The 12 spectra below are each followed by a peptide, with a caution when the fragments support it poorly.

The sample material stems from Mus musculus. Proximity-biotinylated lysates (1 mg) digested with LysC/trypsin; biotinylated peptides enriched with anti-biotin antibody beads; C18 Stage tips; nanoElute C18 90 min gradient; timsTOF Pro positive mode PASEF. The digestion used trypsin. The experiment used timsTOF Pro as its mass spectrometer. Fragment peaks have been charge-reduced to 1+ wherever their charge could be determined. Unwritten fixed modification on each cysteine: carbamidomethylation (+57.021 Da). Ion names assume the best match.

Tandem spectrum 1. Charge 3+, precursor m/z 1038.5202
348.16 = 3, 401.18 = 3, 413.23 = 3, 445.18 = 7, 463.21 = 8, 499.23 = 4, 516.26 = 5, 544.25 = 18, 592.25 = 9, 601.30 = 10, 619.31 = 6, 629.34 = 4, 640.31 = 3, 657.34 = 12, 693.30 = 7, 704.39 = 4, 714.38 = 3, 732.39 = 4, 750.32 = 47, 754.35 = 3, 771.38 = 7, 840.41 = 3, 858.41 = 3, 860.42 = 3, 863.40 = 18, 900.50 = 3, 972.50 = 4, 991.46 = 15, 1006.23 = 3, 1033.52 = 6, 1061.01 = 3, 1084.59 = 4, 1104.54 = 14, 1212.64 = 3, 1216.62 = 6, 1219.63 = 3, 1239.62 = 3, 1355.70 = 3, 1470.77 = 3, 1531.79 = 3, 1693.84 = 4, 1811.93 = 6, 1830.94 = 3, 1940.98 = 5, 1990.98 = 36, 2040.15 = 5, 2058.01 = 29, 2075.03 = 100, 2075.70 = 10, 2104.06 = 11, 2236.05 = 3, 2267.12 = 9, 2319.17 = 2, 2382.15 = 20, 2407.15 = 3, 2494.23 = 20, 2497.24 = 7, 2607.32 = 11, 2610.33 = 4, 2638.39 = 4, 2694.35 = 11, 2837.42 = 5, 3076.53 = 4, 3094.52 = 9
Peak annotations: y18 = 1990.98 | y19 = 2104.06 | y20 = 2267.12 | y21 = 2382.15 | y26 = 2837.42 | b3 = 348.16 | b6 = 619.31 | b7 = 732.39 | b4-H2O = 401.18 | b6-H2O = 601.30 | b7-H2O = 714.38
Best match: EFAASLLDYIGSQAQYLHTFM(+15.99)AITHAAK
Assignment confidence: fairly confident, 90%
Other contenders: none
Modified residues: oxidation on M21
Error: +1.9 ppm
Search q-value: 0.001
Observed mass: 3112.539 Da

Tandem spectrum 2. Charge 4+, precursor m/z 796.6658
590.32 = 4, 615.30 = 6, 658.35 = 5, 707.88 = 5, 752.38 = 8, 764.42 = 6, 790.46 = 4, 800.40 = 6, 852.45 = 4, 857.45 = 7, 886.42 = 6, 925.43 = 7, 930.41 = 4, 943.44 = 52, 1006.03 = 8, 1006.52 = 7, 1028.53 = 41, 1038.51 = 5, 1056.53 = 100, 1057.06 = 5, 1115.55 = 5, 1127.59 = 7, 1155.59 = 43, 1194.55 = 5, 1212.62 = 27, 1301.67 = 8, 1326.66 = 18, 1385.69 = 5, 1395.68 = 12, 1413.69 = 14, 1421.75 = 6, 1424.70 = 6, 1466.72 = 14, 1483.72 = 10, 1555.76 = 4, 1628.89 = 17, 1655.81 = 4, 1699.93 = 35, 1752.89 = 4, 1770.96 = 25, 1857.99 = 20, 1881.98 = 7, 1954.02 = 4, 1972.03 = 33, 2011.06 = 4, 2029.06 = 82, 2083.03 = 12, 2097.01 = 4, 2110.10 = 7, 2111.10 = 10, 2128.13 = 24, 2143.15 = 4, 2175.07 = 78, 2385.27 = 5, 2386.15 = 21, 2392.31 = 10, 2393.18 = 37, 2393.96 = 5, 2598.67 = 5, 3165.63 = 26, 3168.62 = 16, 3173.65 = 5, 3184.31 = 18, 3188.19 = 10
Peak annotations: y7 = 857.45 | y11 = 1301.67 | y12++ = 707.88 | y13++ = 764.42 | y14 = 1628.89 | y15 = 1699.93 | y16 = 1770.96 | y17 = 1857.99 | y18 = 1972.03 | y19 = 2029.06 | y20 = 2128.13 | y23 = 2385.27 | b7 = 886.42 | b8 = 943.44 | b9 = 1056.53 | b10 = 1155.59 | b11 = 1212.62 | b12 = 1326.66 | b13 = 1413.69 | b15 = 1555.76 | y18-H2O = 1954.02 | y19-H2O = 2011.06 | y19-H2O++ = 1006.03 | y19-NH3++ = 1006.52 | y20-H2O = 2110.10 | y20-NH3 = 2111.10 | b8-H2O = 925.43 | b9-H2O = 1038.51 | b13-H2O = 1395.68 | b14-H2O = 1466.72 | a9 = 1028.53 | a10 = 1127.59 | a13 = 1385.69
Best match: FYHHTISGIVGNSAATLLTTIEEMHLLSK
Assignment confidence: confident, 99%
Other contenders: none
Modified residues: none
Error: -2.9 ppm
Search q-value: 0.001
Observed mass: 3182.634 Da

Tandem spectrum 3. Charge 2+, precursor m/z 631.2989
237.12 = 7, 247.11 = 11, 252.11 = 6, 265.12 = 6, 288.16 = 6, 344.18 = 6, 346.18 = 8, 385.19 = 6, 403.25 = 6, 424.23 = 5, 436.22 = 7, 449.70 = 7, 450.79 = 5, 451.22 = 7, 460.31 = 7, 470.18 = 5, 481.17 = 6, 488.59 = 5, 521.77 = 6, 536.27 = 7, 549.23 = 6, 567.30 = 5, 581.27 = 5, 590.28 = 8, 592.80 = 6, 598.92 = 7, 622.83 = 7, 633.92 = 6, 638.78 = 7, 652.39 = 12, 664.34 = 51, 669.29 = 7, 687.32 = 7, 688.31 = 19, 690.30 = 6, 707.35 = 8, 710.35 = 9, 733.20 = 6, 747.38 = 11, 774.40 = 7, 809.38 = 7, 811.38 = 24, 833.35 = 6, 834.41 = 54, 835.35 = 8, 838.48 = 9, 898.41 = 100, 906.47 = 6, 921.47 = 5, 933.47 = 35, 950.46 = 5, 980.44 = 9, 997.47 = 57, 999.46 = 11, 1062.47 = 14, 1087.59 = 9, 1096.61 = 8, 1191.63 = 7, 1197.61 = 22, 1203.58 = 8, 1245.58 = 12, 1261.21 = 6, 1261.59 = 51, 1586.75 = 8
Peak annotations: y5 = 664.34 | y6 = 811.38 | y7 = 898.41 | y7++ = 449.70 | y8 = 997.47 | b2 = 265.12 | b4 = 451.22 | y6-CH4SO = 747.38 | y7-CH4SO = 834.41 | y8-CH4SO = 933.47 | y8-NH3 = 980.44 | b2-H2O = 247.11 | b3-H2O = 346.18 | a2 = 237.12 | int. TVS = 288.16
Best match: YTVSM(+15.99)DFVQR
Assignment confidence: fairly confident, 90%
Other contenders: none
Modified residues: oxidation on M5
Error: +1.9 ppm
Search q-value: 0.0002
Observed mass: 1260.583 Da

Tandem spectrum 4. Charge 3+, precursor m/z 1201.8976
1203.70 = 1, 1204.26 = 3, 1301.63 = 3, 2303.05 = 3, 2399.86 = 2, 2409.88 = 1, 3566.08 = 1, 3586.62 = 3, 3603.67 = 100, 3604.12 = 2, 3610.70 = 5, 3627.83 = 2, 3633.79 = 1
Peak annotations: y11 = 1301.63 | b19 = 2303.05 | precursor = 3603.67
Best match: AALEQDM(+15.99)AFWYGPHWQEIIPCTPATQHYVK
Assignment confidence: tentative, 60%
Other contenders: none
Observed mass: 3602.671 Da

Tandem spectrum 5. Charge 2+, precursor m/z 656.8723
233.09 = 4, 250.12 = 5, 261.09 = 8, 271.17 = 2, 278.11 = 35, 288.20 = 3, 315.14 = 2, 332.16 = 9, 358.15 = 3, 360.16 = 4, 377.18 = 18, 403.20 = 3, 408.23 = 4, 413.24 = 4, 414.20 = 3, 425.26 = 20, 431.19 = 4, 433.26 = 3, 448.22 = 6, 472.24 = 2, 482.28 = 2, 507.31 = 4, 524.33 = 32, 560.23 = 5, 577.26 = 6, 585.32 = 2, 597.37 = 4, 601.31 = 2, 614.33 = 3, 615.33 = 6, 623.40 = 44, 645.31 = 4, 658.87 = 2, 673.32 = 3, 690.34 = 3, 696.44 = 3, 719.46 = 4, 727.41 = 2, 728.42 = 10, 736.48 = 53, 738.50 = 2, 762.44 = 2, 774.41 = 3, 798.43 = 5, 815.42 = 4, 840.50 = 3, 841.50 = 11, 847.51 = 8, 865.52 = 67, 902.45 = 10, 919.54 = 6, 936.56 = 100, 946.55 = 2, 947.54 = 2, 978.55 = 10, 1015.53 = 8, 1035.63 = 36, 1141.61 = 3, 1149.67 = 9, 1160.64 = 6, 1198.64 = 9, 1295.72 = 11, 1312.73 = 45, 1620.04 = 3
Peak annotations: y2 = 288.20 | y3 = 425.26 | y4 = 524.33 | y5 = 623.40 | y6 = 736.48 | y7 = 865.52 | y7++ = 433.26 | y8 = 936.56 | y9 = 1035.63 | y10 = 1149.67 | b2 = 278.11 | b3 = 377.18 | b4 = 448.22 | b5 = 577.26 | b6 = 690.34 | y2-NH3 = 271.17 | y3-NH3 = 408.23 | y4-NH3 = 507.31 | y6-NH3 = 719.46 | y7-H2O = 847.51 | y8-NH3 = 919.54 | b2-NH3 = 261.09 | b3-NH3 = 360.16 | b4-NH3 = 431.19 | b5-NH3 = 560.23 | b6-NH3 = 673.32 | a2 = 250.12 | precursor = 1312.73 | int. VAEL = 413.24 | int. NVAE = 414.20
Best match: YNVAELVVHIR
Assignment confidence: confident, 99%
Other contenders: none
Modified residues: none
Error: +0.1 ppm
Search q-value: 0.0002
Observed mass: 1311.730 Da

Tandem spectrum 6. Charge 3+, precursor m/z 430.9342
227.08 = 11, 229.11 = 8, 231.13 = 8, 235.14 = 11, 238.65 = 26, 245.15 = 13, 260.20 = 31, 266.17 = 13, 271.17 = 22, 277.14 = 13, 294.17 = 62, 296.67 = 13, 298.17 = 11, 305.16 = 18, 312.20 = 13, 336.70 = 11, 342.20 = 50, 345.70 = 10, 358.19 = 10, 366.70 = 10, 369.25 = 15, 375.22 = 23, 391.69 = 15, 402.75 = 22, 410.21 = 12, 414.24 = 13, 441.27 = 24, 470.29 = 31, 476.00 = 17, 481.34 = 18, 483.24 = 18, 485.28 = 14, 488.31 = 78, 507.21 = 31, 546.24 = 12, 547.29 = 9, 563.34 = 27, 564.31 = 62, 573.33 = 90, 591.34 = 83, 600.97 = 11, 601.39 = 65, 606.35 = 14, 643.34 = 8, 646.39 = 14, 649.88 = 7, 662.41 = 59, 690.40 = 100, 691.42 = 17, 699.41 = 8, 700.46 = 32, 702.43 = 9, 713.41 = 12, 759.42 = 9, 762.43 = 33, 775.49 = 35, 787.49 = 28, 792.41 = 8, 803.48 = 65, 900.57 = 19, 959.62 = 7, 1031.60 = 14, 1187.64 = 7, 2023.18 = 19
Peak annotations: y2 = 260.20 | y3 = 375.22 | y4 = 488.31 | y5 = 601.39 | y6 = 700.46 | y7 = 787.49 | y8 = 900.57 | b2 = 294.17 | b5 = 591.34 | b6 = 690.40 | b6++ = 345.70 | b7 = 803.48 | b9 = 1031.60 | y3-NH3 = 358.19 | y4-H2O = 470.29 | b2-NH3 = 277.14 | b5-H2O = 573.33 | b6-H2O++ = 336.70 | a2 = 266.17 | a5 = 563.34 | a6 = 662.41 | a7 = 775.49 | int. PLS = 298.17 | int. LLD = 342.20 | int. VLLD = 441.27
Best match: RHPLSVLLDLK
Assignment confidence: confident, 99%
Other contenders: none
Modified residues: none
Error: -0.9 ppm
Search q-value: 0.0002
Observed mass: 1289.781 Da

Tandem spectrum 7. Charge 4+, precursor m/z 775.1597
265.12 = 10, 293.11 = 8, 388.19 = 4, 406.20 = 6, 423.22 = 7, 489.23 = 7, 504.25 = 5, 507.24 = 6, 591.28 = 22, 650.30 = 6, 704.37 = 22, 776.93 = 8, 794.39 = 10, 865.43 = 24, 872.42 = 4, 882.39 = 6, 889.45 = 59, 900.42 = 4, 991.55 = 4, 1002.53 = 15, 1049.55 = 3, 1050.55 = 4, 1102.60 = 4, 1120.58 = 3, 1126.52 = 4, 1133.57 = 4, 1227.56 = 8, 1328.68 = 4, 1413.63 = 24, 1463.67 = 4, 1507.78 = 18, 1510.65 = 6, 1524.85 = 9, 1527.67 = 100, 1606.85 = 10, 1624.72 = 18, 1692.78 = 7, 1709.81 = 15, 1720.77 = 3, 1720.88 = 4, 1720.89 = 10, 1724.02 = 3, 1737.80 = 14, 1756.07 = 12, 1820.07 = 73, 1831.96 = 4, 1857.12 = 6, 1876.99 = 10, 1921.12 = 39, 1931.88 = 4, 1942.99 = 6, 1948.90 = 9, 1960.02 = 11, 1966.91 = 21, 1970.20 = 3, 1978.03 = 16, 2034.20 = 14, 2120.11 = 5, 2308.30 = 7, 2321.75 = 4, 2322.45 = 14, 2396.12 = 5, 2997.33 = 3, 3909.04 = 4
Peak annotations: y3 = 423.22 | y6 = 794.39 | y7 = 865.43 | y9 = 1049.55 | y10 = 1120.58 | b12 = 1507.78 | b13 = 1606.85 | b14 = 1720.89 | b16 = 1876.99 | b17 = 1978.03 | b19 = 2120.11 | y3-NH3 = 406.20 | b17-H2O = 1960.02 | y9 M+1 = 1050.55
Best match: VLAHFLHFHLYEVNGVTAALAEELFEK
Assignment confidence: fairly confident, 90%
Other contenders: none
Modified residues: none
Error: +0.8 ppm
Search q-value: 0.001
Observed mass: 3096.610 Da

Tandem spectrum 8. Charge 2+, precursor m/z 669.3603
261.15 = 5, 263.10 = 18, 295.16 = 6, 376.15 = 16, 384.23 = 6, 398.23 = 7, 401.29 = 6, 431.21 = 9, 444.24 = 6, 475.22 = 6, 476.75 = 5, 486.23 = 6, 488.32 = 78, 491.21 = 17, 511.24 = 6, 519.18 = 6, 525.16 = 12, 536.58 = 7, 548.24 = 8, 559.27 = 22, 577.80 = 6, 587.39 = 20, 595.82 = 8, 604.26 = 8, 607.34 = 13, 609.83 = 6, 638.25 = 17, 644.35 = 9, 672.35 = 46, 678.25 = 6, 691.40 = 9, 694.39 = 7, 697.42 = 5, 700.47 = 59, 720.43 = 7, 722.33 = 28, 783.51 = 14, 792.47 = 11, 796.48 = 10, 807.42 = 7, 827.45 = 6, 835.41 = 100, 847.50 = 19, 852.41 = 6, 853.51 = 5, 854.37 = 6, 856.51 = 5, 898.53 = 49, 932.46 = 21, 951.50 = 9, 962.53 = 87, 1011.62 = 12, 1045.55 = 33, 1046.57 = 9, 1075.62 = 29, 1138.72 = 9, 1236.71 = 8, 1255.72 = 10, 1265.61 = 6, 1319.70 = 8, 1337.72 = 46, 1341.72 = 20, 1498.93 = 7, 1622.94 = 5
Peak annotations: y3 = 401.29 | y4 = 488.32 | y5 = 587.39 | y6 = 700.47 | y7 = 847.50 | y8 = 962.53 | y9 = 1075.62 | y10++ = 595.82 | b2 = 263.10 | b4 = 491.21 | b5 = 638.25 | y7-CH4SO = 783.51 | y8-CH4SO = 898.53 | y9-CH4SO = 1011.62 | precursor = 1337.72 | int. IDM(+15.99) = 376.15 | int. DM(+15.99)LV = 475.22
Best match: FDIDM(+15.99)LVSLLR
Assignment confidence: confident, 99%
Other contenders: none
Modified residues: oxidation on M5
Error: -0.0 ppm
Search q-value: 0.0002
Observed mass: 1336.706 Da

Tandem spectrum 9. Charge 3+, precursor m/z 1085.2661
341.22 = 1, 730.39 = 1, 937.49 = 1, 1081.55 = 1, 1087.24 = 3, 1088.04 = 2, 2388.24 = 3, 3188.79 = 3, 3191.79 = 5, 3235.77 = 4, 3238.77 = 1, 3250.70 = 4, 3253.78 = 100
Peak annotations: y3 = 341.22 | y9 = 937.49 | y24 = 2388.24 | precursor = 3253.78
Best match: IQAQLALKPGLIGNANM(+15.99)VGLANLHAM(+15.99)GIAPPK
Assignment confidence: tentative, 60%
Other contenders: none
Observed mass: 3252.776 Da

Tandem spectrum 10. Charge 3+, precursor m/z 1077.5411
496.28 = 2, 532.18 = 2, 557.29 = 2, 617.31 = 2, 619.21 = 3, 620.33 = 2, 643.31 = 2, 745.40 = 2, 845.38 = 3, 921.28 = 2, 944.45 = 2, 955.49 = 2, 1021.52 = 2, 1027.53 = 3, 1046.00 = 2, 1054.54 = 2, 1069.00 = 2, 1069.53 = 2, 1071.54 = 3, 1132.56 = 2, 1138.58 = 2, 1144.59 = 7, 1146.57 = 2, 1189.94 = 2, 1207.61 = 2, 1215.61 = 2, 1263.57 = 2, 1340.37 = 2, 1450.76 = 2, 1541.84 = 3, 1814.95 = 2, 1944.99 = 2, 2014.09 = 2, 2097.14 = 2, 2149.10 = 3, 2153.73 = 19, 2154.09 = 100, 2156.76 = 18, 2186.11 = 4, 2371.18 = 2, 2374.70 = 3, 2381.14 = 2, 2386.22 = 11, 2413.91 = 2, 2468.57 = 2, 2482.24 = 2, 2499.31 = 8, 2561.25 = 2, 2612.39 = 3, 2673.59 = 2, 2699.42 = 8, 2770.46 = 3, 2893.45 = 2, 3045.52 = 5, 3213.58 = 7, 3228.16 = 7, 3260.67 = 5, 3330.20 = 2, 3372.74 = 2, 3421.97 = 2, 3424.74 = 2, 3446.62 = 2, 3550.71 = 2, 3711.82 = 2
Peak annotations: y6 = 745.40 | y15 = 1814.95 | y18 = 2186.11 | y20 = 2386.22 | y21 = 2499.31 | y22 = 2612.39 | y23 = 2699.42 | y24 = 2770.46 | y26 = 3045.52 | b5 = 532.18 | b6 = 619.21 | b8 = 845.38 | b9 = 944.45 | y8-H2O = 955.49 | precursor-H2O+++ = 1071.54
Best match: ANCDASLIVTEELHLITFETEVYHQGLK
Assignment confidence: fairly confident, 90%
Other contenders: none
Modified residues: only the fixed ones
Error: +1.5 ppm
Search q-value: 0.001
Observed mass: 3229.601 Da

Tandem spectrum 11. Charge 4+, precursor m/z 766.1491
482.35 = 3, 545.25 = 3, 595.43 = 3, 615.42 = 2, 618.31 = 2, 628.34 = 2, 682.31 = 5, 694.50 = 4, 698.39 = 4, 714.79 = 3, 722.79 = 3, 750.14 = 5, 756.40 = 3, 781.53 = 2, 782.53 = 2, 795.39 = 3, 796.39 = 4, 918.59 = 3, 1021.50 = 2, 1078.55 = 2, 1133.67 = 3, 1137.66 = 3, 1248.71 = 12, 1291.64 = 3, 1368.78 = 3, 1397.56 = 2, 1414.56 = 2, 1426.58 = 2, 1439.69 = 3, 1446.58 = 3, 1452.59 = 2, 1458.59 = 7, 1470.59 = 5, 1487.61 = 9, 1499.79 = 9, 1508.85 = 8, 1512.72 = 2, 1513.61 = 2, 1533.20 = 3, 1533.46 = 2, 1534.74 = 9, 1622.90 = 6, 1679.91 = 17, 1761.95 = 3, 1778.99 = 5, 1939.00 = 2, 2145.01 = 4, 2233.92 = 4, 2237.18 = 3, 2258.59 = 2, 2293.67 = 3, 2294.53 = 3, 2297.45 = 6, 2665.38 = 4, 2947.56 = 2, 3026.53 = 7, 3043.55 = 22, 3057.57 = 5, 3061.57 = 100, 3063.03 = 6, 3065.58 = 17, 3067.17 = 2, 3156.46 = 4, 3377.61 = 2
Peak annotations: y4 = 545.25 | y5 = 682.31 | y6 = 795.39 | y12 = 1439.69 | b4 = 482.35 | b5 = 595.43 | b6 = 694.50 | b7 = 781.53 | b8 = 918.59 | b10 = 1133.67 | b11 = 1248.71 | b12++ = 698.39 | b13 = 1508.85 | b14 = 1622.90 | b15 = 1679.91 | b16 = 1778.99 | b17 = 1939.00 | b20+++ = 756.40 | y5-CH4SO = 618.31 | b16-NH3 = 1761.95 | precursor = 3061.57
Best match: RILVLVSHSQDFLNGVCTNIIHM(+15.99)HNK
Assignment confidence: confident, 99%
Other contenders: none
Modified residues: oxidation on M23
Error: -2.5 ppm
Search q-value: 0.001
Observed mass: 3060.567 Da

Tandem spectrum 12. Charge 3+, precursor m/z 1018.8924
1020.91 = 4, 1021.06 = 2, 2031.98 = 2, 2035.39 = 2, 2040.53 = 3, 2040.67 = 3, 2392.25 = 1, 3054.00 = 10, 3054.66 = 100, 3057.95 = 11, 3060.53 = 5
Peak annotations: y22 = 2392.25 | precursor = 3054.66
Best match: LSVLHIHGVYTNPSGIVLHPAGYQNVLR
Assignment confidence: tentative, 60%
Other contenders: none
Observed mass: 3053.655 Da